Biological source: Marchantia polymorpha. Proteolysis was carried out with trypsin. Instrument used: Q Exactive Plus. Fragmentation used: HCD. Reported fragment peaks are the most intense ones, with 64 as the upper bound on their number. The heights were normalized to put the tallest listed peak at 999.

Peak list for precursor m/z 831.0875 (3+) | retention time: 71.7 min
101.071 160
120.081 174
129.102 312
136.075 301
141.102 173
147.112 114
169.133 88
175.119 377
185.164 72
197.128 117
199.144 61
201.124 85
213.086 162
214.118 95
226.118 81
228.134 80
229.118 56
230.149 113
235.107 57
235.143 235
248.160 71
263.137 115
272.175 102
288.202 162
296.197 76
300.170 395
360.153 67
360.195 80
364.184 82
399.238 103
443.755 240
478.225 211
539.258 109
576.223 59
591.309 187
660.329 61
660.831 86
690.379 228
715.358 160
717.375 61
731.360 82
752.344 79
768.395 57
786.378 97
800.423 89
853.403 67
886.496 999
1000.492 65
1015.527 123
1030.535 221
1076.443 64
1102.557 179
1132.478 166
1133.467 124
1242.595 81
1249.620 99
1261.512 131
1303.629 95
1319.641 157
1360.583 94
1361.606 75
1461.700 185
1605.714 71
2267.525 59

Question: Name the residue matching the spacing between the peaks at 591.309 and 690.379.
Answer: The spacing comes out at 99.070. That corresponds to valine (V), residue mass 99.068.

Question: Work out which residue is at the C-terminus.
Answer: Arginine, symbol R.

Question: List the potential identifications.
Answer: VYTKPQGQQPDFSEPVVLSTDR 99%

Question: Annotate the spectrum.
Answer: Imm-Q 101.071; Imm-F 120.081; Imm-Y 136.075; PV-CO internal 169.133; y1 175.119; PV internal 197.128; VV internal 199.144; LS internal 201.124; PD internal 213.086; PQ internal 226.118; TK internal 230.149; FS internal 235.107; a2 235.143; b2 263.137; PVV internal 296.197; PDF internal 360.153; b3 364.184; y8^2+ 443.755; y4 478.225; PQGQQ internal 539.258; PDFSE internal 576.223; y5 591.309; y6 690.379; y13^2+ 731.360; y14-H2O^2+ 786.378; y8 886.496; y18^2+ 1000.492; y9 1015.527; b9 1030.535; y10 1102.557; b11 1242.595; y11 1249.620; y13 1461.700

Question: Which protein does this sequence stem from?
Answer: OBG-type G domain-containing protein (AXG93_1024s1050, A0A176VNV6), residues 308 to 329 (shared; other genes: 1).

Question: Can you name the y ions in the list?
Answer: y1, y4, y5, y6, y8, y9, y10, y11, y13 and y18.

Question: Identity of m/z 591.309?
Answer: Peak at m/z 591.309, assigned y5: the last 5 residues (LSTDR), charge 1+.

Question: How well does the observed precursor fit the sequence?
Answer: Theory gives m/z 831.0870; the error is then +0.6 ppm.